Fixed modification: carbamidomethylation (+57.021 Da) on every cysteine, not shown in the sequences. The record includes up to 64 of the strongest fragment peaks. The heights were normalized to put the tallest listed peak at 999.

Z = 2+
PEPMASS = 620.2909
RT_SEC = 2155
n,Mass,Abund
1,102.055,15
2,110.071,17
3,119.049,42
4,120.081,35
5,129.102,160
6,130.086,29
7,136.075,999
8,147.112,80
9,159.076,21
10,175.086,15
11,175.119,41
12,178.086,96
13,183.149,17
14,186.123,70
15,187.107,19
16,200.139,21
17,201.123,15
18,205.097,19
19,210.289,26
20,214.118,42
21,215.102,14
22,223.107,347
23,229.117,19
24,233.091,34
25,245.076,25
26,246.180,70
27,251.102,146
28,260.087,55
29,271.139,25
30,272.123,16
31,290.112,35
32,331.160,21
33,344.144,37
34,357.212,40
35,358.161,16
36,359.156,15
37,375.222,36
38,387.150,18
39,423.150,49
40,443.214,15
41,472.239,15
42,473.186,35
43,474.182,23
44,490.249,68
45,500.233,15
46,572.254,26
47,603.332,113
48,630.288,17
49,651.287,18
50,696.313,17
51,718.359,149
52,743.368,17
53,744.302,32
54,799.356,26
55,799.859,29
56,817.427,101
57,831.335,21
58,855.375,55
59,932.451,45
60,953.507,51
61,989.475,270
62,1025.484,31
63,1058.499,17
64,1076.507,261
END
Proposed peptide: YSGDVDLDEVK - 99%
Mass error: +0.5 ppm
Order not fixed by the main ion series: none
Fragment annotation: 136.075 -> Y immonium, 223.107 -> a2, 989.475 -> y9, 1076.507 -> y10, 129.102 -> y1-H2O, 718.359 -> y6, 251.102 -> b2, 603.332 -> y5, 817.427 -> y7, 147.112 -> y1, 246.180 -> y2, 490.249 -> y4, 260.087 -> int SGD, 423.150 -> b4, 932.451 -> y8, 357.212 -> y3-H2O, 344.144 -> int DLD, 375.222 -> y3, 290.112 -> b3-H2O, 473.186 -> int DLDE, 233.091 -> b2-H2O, 130.086 -> y1-NH3, 245.076 -> int DE, 229.117 -> int DL, 187.107 -> int DV-CO, 387.150 -> int GDVD, 1058.499 -> y10-H2O, 272.123 -> int GDV, 358.161 -> int LDE, 443.214 -> int DVDL, 472.239 -> y4-H2O, 102.055 -> E immonium, 359.156 -> int SGDV, 201.123 -> int DL-CO, 215.102 -> int DV

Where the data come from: Sample organism: Actinia fragacea. Digestion enzyme: trypsin. Mass spectrometer: Q Exactive HF.